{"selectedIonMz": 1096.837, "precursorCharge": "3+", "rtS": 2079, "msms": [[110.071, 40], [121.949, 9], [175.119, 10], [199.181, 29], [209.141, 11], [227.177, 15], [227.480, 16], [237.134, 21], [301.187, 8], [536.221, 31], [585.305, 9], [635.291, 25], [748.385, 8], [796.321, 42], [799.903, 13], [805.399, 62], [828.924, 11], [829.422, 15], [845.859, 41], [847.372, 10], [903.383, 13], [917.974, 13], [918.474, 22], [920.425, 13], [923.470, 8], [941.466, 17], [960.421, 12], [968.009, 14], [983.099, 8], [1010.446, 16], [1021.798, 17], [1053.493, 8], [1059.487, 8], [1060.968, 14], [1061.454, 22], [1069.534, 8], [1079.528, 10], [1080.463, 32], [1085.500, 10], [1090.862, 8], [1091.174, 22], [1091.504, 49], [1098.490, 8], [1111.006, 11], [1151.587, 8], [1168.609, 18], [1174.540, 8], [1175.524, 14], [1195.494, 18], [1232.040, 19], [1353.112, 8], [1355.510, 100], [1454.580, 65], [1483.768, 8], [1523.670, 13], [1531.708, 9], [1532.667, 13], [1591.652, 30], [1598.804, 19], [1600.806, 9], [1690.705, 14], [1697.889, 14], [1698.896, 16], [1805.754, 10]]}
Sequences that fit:
- LIDNQNKDQVTTLDVHVC[Carbamidomethyl]DC[Carbamidomethyl]DGIVSNC[Carbamidomethyl]R, probability 0.99
Matched intensity: 77% | Backbone bonds with an ion: 20 of 27 | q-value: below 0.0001 | Observed mass: 3287.489 Da
Peaks accounted for:
m/z 110.071: immonium H
m/z 175.119: y1
m/z 199.181: a2
m/z 209.141: VH-CO internal
m/z 227.177: b2
m/z 237.134: VH internal
m/z 536.221: y4
m/z 635.291: y5
m/z 748.385: y6
m/z 796.321: y13^2+
m/z 799.903: b14^2+
m/z 805.399: y7
m/z 845.859: y14^2+
m/z 903.383: y15^2+
m/z 917.974: b16^2+
m/z 918.474: b16^2+ isotope
m/z 920.425: y8
m/z 923.470: b8-H2O
m/z 941.466: b8
m/z 1010.446: y17^2+
m/z 1060.968: y18^2+
m/z 1069.534: b9
m/z 1080.463: y9
m/z 1091.174: precursor-NH3^3+
m/z 1091.504: precursor-NH3^3+ isotope
m/z 1151.587: b10-NH3
m/z 1168.609: b10
m/z 1174.540: y20^2+
m/z 1195.494: y10
m/z 1232.040: y21^2+
m/z 1353.112: y23^2+
m/z 1355.510: y11
m/z 1454.580: y12
m/z 1483.768: b13
m/z 1591.652: y13
m/z 1598.804: b14
m/z 1690.705: y14
m/z 1697.889: b15
m/z 1698.896: b15 isotope
m/z 1805.754: y15

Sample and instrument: Source organism: Bos taurus. Recorded for this sample: strain: Holstein; material: rumen epithelium. The proteins underwent trypsin digestion. Measured on Q Exactive HF (HCD).